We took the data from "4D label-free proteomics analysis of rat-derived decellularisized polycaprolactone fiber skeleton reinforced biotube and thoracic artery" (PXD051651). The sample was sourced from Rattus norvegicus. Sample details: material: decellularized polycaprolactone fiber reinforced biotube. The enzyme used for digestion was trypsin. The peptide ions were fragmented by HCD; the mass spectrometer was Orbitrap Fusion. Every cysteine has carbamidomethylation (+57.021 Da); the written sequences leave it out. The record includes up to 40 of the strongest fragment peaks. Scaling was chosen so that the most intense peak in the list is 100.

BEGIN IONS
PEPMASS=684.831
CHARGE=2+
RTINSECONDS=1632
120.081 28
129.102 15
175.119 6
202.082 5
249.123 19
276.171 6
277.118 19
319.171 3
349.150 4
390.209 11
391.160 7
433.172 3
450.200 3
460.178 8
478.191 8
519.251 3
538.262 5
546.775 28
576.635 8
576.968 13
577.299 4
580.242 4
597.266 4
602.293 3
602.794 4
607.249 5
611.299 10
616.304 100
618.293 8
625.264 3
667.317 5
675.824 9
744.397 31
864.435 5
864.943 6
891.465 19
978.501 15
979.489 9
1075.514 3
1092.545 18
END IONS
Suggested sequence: FENSFKPEAGSR
Conf.: 99%
Elemental formula: C60H89N17O20
Monoisotopic mass: 1367.6470 Da
Share of listed intensity explained: 83%
Bonds covered: 10 of 11
Residues the ladder does not order: G10-S11
Fragment assignments:
120.081,immonium F
175.119,y1
202.082,int NS
249.123,a2
276.171,int FK
277.118,b2
319.171,y3
349.150,int NSF
390.209,y4
391.160,b3
450.200,a4
460.178,b4-18
478.191,b4
519.251,y5
538.262,y10-17^2+
546.775,y10^2+
597.266,a5
602.293,y11-18^2+
602.794,y11-18^2+ isotope
607.249,b5-18
611.299,y11^2+
616.304,y6
625.264,b5
675.824,p-18^2+
744.397,y7
891.465,y8
978.501,y9
1075.514,y10-17
1092.545,y10